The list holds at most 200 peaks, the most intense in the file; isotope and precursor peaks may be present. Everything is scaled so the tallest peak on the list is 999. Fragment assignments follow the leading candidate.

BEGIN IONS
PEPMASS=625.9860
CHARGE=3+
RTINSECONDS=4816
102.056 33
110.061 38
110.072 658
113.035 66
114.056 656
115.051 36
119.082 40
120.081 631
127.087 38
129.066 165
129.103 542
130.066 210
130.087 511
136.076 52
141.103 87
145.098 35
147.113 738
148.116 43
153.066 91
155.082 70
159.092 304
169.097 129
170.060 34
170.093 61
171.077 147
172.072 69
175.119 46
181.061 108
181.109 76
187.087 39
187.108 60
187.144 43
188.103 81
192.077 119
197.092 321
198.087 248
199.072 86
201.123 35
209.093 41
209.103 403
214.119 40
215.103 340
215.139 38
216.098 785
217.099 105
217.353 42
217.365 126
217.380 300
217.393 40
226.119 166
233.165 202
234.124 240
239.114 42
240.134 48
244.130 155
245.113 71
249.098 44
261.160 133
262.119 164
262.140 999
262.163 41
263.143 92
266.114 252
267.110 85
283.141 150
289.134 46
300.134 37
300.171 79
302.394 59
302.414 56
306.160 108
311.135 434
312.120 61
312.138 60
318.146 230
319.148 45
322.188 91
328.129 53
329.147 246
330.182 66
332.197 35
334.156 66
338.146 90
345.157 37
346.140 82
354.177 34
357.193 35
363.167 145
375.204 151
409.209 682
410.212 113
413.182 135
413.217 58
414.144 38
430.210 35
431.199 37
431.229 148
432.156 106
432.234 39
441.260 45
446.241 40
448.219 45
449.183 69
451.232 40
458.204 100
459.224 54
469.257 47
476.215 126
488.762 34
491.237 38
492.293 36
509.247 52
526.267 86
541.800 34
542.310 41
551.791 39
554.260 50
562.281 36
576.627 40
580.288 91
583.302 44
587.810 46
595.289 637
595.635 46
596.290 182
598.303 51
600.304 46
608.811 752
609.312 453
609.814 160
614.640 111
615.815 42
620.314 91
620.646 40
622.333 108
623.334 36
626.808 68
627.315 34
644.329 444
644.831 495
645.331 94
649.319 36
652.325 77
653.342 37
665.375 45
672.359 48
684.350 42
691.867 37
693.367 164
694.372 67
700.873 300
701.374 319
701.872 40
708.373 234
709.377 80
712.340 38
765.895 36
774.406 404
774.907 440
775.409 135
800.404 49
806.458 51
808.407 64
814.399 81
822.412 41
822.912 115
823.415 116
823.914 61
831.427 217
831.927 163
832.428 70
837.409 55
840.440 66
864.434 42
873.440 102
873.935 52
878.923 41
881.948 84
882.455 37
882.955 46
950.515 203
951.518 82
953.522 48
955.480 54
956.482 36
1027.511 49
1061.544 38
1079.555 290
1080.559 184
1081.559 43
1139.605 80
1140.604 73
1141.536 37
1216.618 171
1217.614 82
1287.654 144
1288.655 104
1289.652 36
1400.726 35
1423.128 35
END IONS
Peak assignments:
* 147.113 = y1 +K
* 262.140 = y2 +D
* 409.209 = y3 +F
* 595.289 = y4 +W
* 708.373 = y5 +I
* 950.515 = y6 +K(gg)
* 1079.555 = y7 +E
* 1216.618 = y8 +H
* 608.811 = y8²⁺
* 1287.654 = y9 +A
* 644.329 = y9²⁺
* 1400.726 = y10 +L
* 700.873 = y10²⁺
* 774.406 = y11²⁺ +F
* 831.427 = y12²⁺ +N
* 881.948 = y13²⁺ +T
* 114.056 = b1 +(ac)-A
* 215.103 = b2 +T
* 329.147 = b3 +N
* 476.215 = b4 +F
* 129.103 = y1-H2O
* 130.087 = y1-NH3
* 244.130 = y2-H2O
* 245.113 = y2-NH3
* 1061.544 = y7-H2O
* 691.867 = y10-H2O²⁺
* 765.895 = y11-NH3²⁺
* 822.912 = y12-NH3²⁺
* 873.440 = y13-NH3²⁺
* 197.092 = b2-H2O
* 311.135 = b3-H2O
* 312.120 = b3-NH3
* 458.204 = b4-H2O
* 187.108 = a2
* 448.219 = a4
* 620.314 = parent-NH3³⁺
* 181.109 = internal AH-CO
* 188.103 = internal TN-CO
* 198.087 = internal TN-H2O
* 209.103 = internal AH
* 216.098 = internal TN
* 233.165 = internal FL-CO
* 234.124 = internal NF-CO
* 239.114 = internal HE-CO
* 249.098 = internal HE-H2O
* 261.160 = internal FL
* 262.119 = internal NF
* 267.110 = internal HE
* 300.171 = internal IW
* 306.160 = internal WF-CO
* 322.188 = internal LAH
* 332.197 = internal FLA
* 334.156 = internal WF
* 338.146 = internal AHE
* 345.157 = internal TNF-H2O
* 363.167 = internal TNF
* 375.204 = internal NFL
* 446.241 = internal NFLA
* 449.183 = internal WFD
* 451.232 = internal LAHE
* 469.257 = internal FLAH
* 491.237 = internal HEK(gg)-H2O
* 509.247 = internal HEK(gg)
* 542.310 = internal K(gg)IW
* 580.288 = internal AHEK(gg)
* 622.333 = internal HEK(gg)I
* 102.056 = imm. E
* 110.072 = imm. H
* 120.081 = imm. F
* 159.092 = imm. W
* 148.116 = y1 M+1
* 217.099 = internal TN M+1
* 262.163 = internal FL M+1
* 263.143 = y2 M+1
* 312.138 = b3-H2O M+1
* 410.212 = y3 M+1
* 596.290 = y4 M+1
* 609.312 = y8²⁺ M+1
* 609.814 = y8²⁺ M+2
* 620.646 = parent-NH3³⁺ M+1
* 623.334 = internal HEK(gg)I M+1
* 644.831 = y9²⁺ M+1
* 645.331 = y9²⁺ M+2
* 701.374 = y10²⁺ M+1
* 701.872 = y10²⁺ M+2
* 709.377 = y5 M+1
* 774.907 = y11²⁺ M+1
* 775.409 = y11²⁺ M+2
* 823.415 = y12-NH3²⁺ M+1
* 823.914 = y12-NH3²⁺ M+2
* 831.927 = y12²⁺ M+1
* 832.428 = y12²⁺ M+2
* 873.935 = y13-NH3²⁺ M+1
* 882.455 = y13²⁺ M+1
* 882.955 = y13²⁺ M+2
* 951.518 = y6 M+1
* 1080.559 = y7 M+1
* 1081.559 = y7 M+2
* 1217.614 = y8 M+1
* 1288.655 = y9 M+1
* 1289.652 = y9 M+2
Call: (ac)-ATNFLAHEK(gg)IWFDK - 0.99
Modifications: acetylation on the N-terminus and a diglycine remnant of ubiquitin on K9 | Mass error: +2.5 ppm | Share of listed intensity explained: 74% | Cleavages seen: 13 of 13 | From protein: Elongation factor 1-delta (EEF1D, P29692) | Location: 2-15 | Protein's organism: Homo sapiens | Observed mass: 1874.936 Da | Order not fixed by the main ion series: none

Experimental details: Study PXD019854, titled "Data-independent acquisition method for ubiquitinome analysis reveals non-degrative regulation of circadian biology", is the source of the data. Sample species: Homo sapiens. Recorded for this sample: strain: U2OS; material: cells; treatment: MG132 (proteasome inhibitor); dose: 10 µM; time: 4 h; medium: DMEM with 10% fetal bovine serum; extract: diGly (K-ε-GG) antibody enrichment; fraction: pool P1. Proteolytic enzyme: trypsin. Acquisition: HCD on Q Exactive.